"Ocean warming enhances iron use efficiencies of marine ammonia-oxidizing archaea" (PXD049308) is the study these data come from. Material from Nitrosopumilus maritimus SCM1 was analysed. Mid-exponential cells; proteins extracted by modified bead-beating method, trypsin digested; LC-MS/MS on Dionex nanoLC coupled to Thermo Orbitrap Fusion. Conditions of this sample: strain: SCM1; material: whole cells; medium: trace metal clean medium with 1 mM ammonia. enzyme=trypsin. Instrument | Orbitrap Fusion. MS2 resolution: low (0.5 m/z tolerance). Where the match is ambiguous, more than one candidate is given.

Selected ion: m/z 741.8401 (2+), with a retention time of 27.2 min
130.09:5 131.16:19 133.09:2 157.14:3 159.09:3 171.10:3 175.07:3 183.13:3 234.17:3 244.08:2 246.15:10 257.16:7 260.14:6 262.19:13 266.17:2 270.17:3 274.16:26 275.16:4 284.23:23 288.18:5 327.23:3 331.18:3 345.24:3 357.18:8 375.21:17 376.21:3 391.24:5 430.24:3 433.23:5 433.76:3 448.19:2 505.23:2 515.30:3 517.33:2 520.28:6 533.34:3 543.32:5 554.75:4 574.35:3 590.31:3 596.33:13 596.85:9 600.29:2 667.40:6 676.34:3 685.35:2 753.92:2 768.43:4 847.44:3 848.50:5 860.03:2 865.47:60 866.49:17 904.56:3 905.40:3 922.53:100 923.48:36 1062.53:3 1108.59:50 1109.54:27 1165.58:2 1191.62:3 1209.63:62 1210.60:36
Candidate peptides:
- LC[Carbamidomethyl]TWGPTFEESR, probability 99%
Mods: carbamidomethylation on C2 | Calculated monoisotopic mass: 1481.6609 Da | Matched intensity: 79% | Bond coverage: 11 of 11 | Protein match: Carbamoyl-phosphate synthase L chain ATP-binding (Nmar_0273, A9A341) | Residues: 389-400 | Taxon: Nitrosopumilus maritimus | Precursor neutral mass: 1481.666 Da | Order not shown by the fragments: none
What each peak is:
157.14: y1-H2O
159.09: imm(W)
175.07: y1
246.15: a2
262.19: y2
274.16: b2
357.18: b3-H2O
375.21: b3
376.21: b3 13C
391.24: y3
433.23: y7 2+
520.28: y4
533.34: a4
543.32: b4-H2O
590.31: a5
596.33: y10-H2O 2+
600.29: b5-H2O
667.40: y5
685.35: y11 2+
768.43: y6
847.44: y7-H2O
848.50: y7-NH3
865.47: y7
866.49: y7 13C
904.56: y8-H2O
922.53: y8
923.48: y8 13C
1108.59: y9
1109.54: y9 13C
1191.62: y10-H2O
1209.63: y10
1210.60: y10 13C